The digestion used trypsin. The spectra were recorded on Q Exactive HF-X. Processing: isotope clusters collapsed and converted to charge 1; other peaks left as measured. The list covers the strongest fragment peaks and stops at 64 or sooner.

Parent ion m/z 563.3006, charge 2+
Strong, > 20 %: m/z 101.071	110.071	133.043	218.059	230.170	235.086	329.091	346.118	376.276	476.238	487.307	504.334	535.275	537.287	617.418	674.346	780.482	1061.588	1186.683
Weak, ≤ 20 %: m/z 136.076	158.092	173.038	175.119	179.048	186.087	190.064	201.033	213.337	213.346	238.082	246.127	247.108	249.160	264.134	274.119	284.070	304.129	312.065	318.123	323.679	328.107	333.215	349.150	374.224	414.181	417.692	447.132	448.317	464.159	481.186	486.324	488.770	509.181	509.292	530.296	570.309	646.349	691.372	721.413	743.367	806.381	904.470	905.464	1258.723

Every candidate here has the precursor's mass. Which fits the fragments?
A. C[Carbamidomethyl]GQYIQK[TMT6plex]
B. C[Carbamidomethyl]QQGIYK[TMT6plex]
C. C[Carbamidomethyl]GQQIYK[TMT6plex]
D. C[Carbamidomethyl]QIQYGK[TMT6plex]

The answer is A. b and y ions matched: 7 for A, 1 for B, 4 for C and 1 for D.

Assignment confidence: 99%
Marked peaks: imm Q 101.071, a1 133.043, imm Y 136.076, int. GQ-CO 158.092, int. GQ 186.087, a2 190.064, b2 218.059, whole tag 230.170, a3 318.123, b3-H2O 328.107, b3-NH3 329.091, b3 346.118, int. GQY 349.150, y1 376.276, a4 481.186, y2-H2O 486.324, y2-NH3 487.307, y2 504.334, b4 509.181, y3 617.418, y4 780.482